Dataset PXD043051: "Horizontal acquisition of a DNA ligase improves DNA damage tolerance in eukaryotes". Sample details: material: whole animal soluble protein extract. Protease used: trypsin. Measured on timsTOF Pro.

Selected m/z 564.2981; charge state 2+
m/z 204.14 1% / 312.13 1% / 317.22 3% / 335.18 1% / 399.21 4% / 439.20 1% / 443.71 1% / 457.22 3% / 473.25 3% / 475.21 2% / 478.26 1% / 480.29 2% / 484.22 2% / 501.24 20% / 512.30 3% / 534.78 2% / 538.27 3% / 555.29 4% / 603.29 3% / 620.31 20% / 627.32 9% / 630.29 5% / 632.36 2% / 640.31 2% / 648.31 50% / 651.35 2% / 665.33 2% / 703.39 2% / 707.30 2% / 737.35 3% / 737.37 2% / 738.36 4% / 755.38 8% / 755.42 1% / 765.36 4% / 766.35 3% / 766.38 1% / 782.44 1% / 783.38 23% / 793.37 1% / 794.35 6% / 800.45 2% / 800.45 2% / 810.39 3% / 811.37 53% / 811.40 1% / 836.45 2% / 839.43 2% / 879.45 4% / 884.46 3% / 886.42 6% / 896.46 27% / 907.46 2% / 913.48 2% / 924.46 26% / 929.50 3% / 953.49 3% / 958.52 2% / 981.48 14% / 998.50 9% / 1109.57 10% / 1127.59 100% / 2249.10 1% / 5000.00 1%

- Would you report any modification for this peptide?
  No, none.

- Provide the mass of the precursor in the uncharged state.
  With 1.00728 as the proton mass, (m/z − 1.00728) × 2 = 1126.582 Da.

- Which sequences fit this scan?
  RETNFYLGK
Conf.: 99%

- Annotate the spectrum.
  - 1127.59: precursor
- 811.37: b6
- 648.31: b5
- 896.46: a7
- 924.46: b7
- 783.38: a6
- 501.24: b4
- 620.31: a5
- 981.48: b8
- 794.35: b6-NH3
- 555.29: precursor-H2O(2+)
- 317.22: y3
- 538.27: int NFYL
- 473.25: a4
- 953.49: a8
- 480.29: y4
- 484.22: b4-NH3
- 793.37: b6-H2O

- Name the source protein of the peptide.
  Large ribosomal subunit protein eL33 (EDS130_LOCUS10582, A0A814APV1, Adineta ricciae), residues 89 to 97 (shared; other genes: 6).